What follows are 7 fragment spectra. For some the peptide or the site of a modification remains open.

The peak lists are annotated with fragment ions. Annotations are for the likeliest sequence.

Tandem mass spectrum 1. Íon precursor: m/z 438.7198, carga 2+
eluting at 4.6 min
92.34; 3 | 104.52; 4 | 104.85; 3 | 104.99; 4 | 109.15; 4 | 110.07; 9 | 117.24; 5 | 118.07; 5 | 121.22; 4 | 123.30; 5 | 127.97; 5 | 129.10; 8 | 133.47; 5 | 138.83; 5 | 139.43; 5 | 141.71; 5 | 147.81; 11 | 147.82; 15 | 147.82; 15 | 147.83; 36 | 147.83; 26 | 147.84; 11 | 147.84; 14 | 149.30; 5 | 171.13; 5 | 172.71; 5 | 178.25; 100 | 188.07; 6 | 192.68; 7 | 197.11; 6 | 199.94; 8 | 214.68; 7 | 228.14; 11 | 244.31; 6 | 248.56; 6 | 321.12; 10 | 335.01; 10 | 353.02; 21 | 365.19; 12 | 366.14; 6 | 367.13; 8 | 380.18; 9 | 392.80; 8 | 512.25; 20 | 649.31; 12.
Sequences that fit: unassigned

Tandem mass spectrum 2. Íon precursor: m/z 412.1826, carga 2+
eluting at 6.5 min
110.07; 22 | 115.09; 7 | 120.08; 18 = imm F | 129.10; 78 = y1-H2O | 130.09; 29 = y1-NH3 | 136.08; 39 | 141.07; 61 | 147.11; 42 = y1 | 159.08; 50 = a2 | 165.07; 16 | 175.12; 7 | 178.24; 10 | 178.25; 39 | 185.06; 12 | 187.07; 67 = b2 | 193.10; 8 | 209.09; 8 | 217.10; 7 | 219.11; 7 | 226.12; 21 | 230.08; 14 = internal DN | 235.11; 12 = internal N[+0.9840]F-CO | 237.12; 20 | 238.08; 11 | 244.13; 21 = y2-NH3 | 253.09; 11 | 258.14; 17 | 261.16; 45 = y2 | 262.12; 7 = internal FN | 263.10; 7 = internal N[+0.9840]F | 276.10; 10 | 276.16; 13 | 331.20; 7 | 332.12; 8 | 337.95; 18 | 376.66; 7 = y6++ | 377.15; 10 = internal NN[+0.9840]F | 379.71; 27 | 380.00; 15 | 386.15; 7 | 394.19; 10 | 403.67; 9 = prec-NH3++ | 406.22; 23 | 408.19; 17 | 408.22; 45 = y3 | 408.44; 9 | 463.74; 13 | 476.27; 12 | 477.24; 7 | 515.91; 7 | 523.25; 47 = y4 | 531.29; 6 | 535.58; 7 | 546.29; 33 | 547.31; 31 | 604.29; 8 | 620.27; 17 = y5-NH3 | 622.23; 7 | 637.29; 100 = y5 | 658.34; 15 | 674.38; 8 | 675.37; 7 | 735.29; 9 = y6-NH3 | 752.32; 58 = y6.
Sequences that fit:
1. ADNN[+0.9840]FNK (confident, 98%)
Calculated mass: 822.3508 Da; Precursor mass error: -0.2 ppm; Bond coverage: 6 of 6; Residues the ladder does not order: none

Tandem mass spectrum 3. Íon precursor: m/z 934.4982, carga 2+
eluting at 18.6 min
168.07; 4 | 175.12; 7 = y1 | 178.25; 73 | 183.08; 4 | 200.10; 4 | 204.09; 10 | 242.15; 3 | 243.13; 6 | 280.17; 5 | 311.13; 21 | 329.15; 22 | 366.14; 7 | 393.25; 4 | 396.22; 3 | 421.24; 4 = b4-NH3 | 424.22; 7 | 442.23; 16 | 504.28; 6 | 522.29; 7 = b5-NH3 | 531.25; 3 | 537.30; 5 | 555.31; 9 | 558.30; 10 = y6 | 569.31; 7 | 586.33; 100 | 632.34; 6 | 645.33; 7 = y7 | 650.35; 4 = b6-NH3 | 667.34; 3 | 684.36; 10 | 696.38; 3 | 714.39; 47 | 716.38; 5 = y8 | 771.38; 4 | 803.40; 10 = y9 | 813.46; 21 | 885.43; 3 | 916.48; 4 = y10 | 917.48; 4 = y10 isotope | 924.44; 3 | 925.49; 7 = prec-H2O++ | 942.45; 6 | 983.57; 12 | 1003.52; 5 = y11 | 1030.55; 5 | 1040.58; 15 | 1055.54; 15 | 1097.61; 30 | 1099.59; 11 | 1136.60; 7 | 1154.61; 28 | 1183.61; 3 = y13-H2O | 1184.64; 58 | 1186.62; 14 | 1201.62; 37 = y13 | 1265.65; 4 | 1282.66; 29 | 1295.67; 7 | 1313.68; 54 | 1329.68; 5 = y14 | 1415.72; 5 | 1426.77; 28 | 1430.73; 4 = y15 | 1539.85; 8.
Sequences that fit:
1. QPVLTQPTSLSASPGASAR (fairly confident, 90%)
Calculated mass: 1866.9799 Da; Precursor mass error: +1.0 ppm; Bond coverage: 10 of 18; Residues the ladder does not order: Q1-L4, P7-T8, P14-A18

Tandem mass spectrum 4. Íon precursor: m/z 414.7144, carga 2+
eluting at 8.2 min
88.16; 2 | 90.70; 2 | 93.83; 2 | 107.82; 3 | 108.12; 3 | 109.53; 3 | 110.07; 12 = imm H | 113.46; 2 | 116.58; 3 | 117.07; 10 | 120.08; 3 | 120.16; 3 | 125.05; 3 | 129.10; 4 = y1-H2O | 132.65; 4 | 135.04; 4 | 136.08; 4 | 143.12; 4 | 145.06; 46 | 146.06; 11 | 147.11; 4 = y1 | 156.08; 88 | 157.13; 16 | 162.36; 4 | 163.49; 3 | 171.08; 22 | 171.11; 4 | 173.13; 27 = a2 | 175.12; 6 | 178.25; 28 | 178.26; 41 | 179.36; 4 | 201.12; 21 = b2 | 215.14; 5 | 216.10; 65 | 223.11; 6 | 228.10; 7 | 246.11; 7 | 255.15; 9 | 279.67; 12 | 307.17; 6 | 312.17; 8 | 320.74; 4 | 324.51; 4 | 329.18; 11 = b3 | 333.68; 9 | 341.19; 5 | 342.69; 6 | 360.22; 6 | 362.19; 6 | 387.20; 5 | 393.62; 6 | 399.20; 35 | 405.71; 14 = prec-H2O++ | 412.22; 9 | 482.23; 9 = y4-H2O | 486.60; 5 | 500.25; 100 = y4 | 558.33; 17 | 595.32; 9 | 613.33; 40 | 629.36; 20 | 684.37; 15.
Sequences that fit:
1. TVQSHEK (tentative, 45%)

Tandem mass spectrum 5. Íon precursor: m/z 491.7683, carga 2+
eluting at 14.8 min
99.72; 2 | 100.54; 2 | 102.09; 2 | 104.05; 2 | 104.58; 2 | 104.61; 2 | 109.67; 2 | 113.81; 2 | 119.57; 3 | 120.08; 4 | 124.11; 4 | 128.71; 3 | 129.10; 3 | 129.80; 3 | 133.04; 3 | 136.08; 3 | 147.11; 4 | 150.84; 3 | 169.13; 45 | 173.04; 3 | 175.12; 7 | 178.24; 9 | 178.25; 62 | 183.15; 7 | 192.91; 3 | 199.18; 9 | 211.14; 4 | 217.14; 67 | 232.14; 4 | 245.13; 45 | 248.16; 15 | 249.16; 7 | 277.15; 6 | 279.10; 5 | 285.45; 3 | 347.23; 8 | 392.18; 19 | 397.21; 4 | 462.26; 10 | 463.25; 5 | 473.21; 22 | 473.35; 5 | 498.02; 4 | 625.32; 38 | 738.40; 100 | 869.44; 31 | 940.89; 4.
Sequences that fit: no confident match

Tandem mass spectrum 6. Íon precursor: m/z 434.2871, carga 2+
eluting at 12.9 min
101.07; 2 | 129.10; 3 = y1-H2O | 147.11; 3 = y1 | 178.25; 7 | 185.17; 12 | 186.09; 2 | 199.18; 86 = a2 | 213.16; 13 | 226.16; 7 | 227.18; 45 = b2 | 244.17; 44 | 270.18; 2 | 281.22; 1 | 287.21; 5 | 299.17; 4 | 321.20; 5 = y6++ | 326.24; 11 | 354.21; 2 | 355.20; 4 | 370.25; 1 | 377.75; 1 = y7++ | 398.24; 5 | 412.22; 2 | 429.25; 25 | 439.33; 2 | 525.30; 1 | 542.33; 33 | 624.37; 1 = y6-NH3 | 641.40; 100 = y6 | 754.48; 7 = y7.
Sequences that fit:
1. IIIAPVNK (doubtful, 25%)

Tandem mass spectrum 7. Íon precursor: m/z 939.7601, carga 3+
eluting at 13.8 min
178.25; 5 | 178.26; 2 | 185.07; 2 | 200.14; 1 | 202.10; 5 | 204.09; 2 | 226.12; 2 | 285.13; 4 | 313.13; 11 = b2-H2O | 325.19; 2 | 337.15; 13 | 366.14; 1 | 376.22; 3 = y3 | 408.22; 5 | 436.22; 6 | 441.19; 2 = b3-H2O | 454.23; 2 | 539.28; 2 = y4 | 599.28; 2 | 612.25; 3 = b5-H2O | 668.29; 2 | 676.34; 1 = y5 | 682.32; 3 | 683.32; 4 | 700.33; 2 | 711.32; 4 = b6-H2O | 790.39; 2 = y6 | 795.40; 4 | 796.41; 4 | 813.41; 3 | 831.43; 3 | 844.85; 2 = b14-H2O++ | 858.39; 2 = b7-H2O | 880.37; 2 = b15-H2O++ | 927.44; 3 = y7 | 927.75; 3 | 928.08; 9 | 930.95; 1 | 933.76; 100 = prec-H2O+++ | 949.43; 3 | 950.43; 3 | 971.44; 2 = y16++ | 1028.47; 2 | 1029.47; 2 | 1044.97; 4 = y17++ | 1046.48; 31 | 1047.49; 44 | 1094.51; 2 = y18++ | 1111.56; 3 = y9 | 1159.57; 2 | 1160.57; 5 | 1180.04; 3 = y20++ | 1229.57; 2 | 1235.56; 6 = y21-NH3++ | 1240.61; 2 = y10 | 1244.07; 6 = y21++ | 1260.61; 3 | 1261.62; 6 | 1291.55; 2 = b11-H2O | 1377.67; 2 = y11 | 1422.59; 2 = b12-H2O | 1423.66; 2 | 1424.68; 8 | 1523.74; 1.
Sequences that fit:
1. W[+15.9949]QQGNVFSC[+57.0215]SVMHEALHNHYTQK (leaning, 70%)
2. QW[+15.9949]QGNVFSC[+57.0215]SVMHEALHNHYTQK (doubtful, 5%)
The peaks leave doubt about the order of one residue pair.

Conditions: The sample was obtained from Homo sapiens. Digestion of the proteins employed trypsin. Run on Orbitrap Fusion Lumos, fragmented with HCD.